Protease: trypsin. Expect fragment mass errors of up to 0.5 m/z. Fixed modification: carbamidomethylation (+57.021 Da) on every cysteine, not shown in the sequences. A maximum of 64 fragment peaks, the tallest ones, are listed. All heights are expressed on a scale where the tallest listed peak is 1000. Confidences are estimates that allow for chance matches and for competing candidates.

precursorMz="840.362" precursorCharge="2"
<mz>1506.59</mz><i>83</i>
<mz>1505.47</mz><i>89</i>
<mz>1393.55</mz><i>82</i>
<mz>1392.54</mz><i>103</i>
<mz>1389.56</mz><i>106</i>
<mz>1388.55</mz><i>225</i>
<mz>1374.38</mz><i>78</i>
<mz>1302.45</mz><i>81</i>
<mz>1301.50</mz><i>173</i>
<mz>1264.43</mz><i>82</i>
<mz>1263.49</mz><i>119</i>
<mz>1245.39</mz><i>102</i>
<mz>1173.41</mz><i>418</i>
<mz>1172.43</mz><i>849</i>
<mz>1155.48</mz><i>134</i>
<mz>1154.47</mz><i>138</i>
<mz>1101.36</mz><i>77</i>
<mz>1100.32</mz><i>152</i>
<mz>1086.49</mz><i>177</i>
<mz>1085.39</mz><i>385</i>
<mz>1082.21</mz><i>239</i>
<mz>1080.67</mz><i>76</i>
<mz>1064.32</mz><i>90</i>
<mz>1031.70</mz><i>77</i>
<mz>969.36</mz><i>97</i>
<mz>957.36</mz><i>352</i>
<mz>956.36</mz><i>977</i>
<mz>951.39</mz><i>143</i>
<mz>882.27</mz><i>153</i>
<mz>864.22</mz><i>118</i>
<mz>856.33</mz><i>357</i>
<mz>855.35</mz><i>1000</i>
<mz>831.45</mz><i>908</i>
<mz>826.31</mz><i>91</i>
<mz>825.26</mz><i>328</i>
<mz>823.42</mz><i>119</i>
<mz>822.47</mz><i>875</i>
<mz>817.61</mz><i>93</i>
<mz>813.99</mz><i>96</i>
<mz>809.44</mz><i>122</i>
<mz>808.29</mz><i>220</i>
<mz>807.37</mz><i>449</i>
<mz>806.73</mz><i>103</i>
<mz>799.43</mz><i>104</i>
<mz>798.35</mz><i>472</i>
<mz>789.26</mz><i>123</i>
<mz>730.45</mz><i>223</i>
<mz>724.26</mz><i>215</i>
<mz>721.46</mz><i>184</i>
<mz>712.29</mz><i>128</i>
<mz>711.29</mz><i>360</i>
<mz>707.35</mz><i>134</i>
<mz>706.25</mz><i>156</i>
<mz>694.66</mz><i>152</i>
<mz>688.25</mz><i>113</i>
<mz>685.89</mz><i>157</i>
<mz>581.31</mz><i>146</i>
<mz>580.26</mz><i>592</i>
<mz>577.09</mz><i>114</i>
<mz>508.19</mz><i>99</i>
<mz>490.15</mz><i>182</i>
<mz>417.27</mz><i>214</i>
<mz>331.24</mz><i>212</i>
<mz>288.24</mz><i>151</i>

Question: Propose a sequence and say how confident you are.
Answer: GYASESETGSMYELR (confident, 99%)

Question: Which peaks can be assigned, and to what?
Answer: y(7) 855.35; y(8) 956.36; precursor-H2O++ 831.45; y(10) 1172.43; y(4) 580.26; y(6) 798.35; y(10) M+1 1173.41; y(9) 1085.39; y(5) 711.29; y(7) M+1 856.33; y(8) M+1 957.36; b(8) 825.26; y(12) 1388.55; y(13)++ 730.45; b(7) 724.26; y(3) 417.27; y(13)-H2O++ 721.46; b(5)-H2O 490.15; y(9) M+1 1086.49; y(11) 1301.50; y(12)-H2O++ 685.89; b(7)-H2O 706.25; b(9) 882.27; b(11) 1100.32; y(12)++ 694.66; y(2) 288.24; y(4) M+1 581.31; b(10)-H2O 951.39; y(10)-H2O 1154.47; y(5) M+1 712.29; b(12) 1263.49; b(9)-H2O 864.22; b(6)-H2O 577.09; y(12) M+1 1389.56; y(6) M+1 799.43; b(13) 1392.54; b(12)-H2O 1245.39; b(5) 508.19; b(10) 969.36; b(8) M+1 826.31; b(14) 1505.47; b(14) M+1 1506.59; b(13) M+1 1393.55; b(12) M+1 1264.43; y(11) M+1 1302.45; b(13)-H2O 1374.38; b(11) M+1 1101.36

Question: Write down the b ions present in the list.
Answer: b5, b7, b8, b9, b10, b11, b12, b13 and b14.

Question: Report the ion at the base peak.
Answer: m/z 855.35 is labelled y(7), which refers to the last 7 residues (GSMYELR), charge 1+.

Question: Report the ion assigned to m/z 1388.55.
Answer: The ion at m/z 1388.55 is y(12), corresponding to the last 12 residues (SESETGSMYELR), charge 1+.